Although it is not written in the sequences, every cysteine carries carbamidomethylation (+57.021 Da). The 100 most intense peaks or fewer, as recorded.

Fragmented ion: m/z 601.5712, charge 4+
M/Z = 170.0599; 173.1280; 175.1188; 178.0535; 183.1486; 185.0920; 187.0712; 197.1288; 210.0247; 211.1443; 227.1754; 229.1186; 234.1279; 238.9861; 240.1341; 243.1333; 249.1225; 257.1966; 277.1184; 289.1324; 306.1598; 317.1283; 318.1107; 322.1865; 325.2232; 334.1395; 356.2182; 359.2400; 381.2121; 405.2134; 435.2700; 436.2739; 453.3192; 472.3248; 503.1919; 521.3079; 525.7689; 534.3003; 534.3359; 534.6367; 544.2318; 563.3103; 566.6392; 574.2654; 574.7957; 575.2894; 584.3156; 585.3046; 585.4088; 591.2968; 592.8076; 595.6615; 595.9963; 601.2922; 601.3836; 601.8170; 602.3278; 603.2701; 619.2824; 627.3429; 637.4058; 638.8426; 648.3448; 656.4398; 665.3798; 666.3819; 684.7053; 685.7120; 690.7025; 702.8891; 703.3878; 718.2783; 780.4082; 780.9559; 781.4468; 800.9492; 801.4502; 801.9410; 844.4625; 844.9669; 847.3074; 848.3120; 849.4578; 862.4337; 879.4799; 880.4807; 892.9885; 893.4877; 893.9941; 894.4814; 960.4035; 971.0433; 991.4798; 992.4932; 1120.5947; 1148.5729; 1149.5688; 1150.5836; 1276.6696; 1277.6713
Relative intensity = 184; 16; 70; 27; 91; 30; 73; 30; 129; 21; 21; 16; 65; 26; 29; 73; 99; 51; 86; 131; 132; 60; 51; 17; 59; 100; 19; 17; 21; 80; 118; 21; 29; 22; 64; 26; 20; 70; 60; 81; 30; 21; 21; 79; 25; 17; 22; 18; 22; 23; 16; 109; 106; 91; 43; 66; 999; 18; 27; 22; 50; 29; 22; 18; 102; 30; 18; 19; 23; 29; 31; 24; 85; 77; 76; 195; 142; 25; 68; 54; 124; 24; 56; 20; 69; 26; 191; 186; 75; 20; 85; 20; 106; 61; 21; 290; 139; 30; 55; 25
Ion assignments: 175.1188 (y1), 322.1865 (y2), 435.2700 (y3), 534.3359 (y4), 665.3798 (y5), 780.4082 (y6), 879.4799 (y7), 1148.5729 (y10), 574.7957 (y10++), 1276.6696 (y11), 638.8426 (y11++), 702.8891 (y12++), 800.9492 (y14++), 534.3003 (y14+++), 844.4625 (y15++), 563.3103 (y15+++), 892.9885 (y16++), 595.6615 (y16+++), 971.0433 (y18++), 690.7025 (y19+++), 619.2824 (b5), 648.3448 (y5-NH3), 306.1598 (a2), 325.2232 (internal-PVK), 334.1395 (internal-FEG), 381.2121 (internal-VPSP), 453.3192 (internal-PVKK), 637.4058 (internal-PSPVKK), 436.2739 (y3 M+1), 534.6367 (y14+++ M+1), 595.9963 (y16+++ M+1), 666.3819 (y5 M+1), 703.3878 (y12++ M+1), 801.4502 (y14++ M+1), 844.9669 (y15++ M+1), 880.4807 (y7 M+1), 893.4877 (y16++ M+1), 893.9941 (y16++ M+2), 1149.5688 (y10 M+1), 1277.6713 (y11 M+1)
Hits:
1. WFEGVPSPVKKPGDVDMVIFR (firm)
Elemental formula: C113H171N27O29S | Error: +4.2 ppm | Share of listed intensity explained: 44% | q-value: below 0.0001 | Protein: Isocitrate dehydrogenase [NADP] (icd, Q02NB5) | Precursor neutral mass: 2402.256 Da | Order not fixed by the main ion series: W1-F2, G4-V5, P8-V9, P12-D14

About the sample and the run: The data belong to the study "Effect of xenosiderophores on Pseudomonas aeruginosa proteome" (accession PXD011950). Origin (species): Pseudomonas aeruginosa PAO1. Recorded for this sample: strain: PAO1; material: cell lysate; medium: iron-starvation medium. The digest was prepared with trypsin. The instrument in this experiment was Q Exactive.